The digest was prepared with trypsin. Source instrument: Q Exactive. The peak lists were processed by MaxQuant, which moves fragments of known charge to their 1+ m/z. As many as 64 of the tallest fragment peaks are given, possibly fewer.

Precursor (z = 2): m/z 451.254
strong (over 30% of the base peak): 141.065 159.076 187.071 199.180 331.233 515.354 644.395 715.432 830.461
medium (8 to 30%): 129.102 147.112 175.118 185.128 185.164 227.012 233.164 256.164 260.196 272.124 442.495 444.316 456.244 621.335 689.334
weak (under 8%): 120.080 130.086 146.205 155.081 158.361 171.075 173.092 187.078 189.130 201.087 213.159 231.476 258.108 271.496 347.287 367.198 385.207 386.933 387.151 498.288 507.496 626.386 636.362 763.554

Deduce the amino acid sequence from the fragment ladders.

The neutral mass is 900.493 Da for the 2+ precursor at m/z 451.254.

The y series goes from the C-terminus, and its starting value is water plus a proton (19.018):
y1 147.112: +128.094 = K
y2 260.196: +113.084 = L/I
y3 331.233: +71.037 = A
y4 444.316: +113.083 = L/I
y5 515.354: +71.038 = A
y6 644.395: +129.041 = E
y7 715.432: +71.037 = A
y8 830.461: +115.029 = D
From: last y ion; to: whole peptide (MH+); difference: 71.04 = A

The b ladder begins at 1.007 (a proton) and is read from the N-terminus:
b? 187.071: +186.064 = possibly W, or A + D, or E + G
b? 258.108: +71.037 = A
b? 387.151: +129.043 = E

The matched peptide is ADAEALALK, calculated mass 900.492 Da. The mass differences alone cannot distinguish L from I.

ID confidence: 99%
Peak annotations:
- 129.102: y1-H2O
- 130.086: y1-NH3
- 147.112: y1
- 159.076: a2
- 173.092: internal AE-CO
- 185.128: internal AL
- 187.071: b2
- 201.087: internal AE
- 256.164: internal ALA
- 258.108: b3
- 260.196: y2
- 272.124: internal AEA
- 331.233: y3
- 385.207: internal AEAL
- 387.151: b4
- 444.316: y4
- 515.354: y5
- 626.386: y6-H2O
- 644.395: y6
- 715.432: y7
- 830.461: y8